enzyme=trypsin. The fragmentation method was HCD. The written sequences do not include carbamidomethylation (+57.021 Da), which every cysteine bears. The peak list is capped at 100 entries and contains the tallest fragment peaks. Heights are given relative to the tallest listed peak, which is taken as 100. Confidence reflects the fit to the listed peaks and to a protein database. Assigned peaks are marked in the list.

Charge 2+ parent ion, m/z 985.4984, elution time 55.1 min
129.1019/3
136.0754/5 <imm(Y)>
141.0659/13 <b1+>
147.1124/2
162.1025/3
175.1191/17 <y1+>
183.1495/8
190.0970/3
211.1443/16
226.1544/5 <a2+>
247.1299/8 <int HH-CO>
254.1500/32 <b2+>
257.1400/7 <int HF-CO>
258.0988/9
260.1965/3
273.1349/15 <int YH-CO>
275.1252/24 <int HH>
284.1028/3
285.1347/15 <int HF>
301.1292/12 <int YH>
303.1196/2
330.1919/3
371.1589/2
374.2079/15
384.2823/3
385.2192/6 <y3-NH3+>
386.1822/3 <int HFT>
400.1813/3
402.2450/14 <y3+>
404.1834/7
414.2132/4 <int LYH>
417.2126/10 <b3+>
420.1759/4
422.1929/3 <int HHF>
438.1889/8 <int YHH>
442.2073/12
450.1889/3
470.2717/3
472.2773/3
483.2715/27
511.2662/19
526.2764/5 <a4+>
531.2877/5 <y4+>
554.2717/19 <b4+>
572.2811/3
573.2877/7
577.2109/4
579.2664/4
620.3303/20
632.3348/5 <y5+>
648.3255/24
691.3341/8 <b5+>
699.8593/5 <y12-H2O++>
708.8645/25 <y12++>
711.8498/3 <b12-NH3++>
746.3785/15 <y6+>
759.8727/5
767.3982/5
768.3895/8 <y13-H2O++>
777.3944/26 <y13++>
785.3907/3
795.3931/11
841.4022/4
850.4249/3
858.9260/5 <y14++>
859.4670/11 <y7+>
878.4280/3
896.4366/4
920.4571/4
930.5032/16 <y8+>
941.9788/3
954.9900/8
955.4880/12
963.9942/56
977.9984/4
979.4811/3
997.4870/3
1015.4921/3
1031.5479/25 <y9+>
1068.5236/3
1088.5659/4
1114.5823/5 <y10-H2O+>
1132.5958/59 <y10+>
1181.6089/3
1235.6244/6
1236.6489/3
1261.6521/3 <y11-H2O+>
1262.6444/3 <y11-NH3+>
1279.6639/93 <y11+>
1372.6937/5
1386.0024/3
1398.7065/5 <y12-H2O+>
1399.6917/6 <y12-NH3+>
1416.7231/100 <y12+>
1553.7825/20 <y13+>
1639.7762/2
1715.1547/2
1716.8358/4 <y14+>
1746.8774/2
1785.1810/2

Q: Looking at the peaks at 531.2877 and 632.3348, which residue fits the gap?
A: The distance between the peaks is 101.0471, which fits the residue mass of threonine (T), 101.0477.

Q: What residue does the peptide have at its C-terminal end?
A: Arginine [R].

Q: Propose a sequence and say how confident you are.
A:
#1 (+43.01)-PLYHHFTTAINTENIR - 99%

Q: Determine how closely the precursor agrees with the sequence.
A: The calculated m/z is 985.4976, so the error is +0.8 ppm.

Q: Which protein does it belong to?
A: Guanine nucleotide-binding protein subunit alpha-13 (GNA13, Q14344), residues 341 to 356.

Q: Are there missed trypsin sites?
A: Zero.